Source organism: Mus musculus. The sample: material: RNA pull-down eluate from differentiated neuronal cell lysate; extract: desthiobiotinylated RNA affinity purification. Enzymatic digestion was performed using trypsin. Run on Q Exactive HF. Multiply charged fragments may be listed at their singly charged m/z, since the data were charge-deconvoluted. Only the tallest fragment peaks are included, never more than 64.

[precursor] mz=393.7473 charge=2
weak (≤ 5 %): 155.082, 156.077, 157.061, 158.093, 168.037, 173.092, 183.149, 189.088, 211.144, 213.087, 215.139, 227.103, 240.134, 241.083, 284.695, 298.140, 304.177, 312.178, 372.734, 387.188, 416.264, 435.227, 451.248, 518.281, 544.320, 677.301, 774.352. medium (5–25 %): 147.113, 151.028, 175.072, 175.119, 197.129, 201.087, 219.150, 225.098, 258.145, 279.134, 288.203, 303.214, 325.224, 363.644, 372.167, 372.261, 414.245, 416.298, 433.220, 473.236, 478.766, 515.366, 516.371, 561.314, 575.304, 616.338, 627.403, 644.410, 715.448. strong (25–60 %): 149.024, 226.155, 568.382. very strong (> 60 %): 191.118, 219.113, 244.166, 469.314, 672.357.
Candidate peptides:
#1 AFVPKPK, confident
Modifications: none; Elemental formula: C39H63N9O8; Theoretical neutral mass: 785.4800 Da; Matched intensity: 55%; From protein: Dimethyladenosine transferase 1, mitochondrial (Tfb1m, Q8JZM0); Position in protein: 216-222; Organism: Mus musculus; Observed mass: 785.480 Da; Residues whose order the peaks leave open: none
Fragment assignments:
469.314 y4
244.166 y2
219.113 b2
191.118 a2
568.382 y5
226.155 y2-H2O
715.448 y6
147.113 y1
197.129 int(VP)
325.224 int(VPK)
372.261 y3
284.695 y5²⁺
312.178 b6-NH3²⁺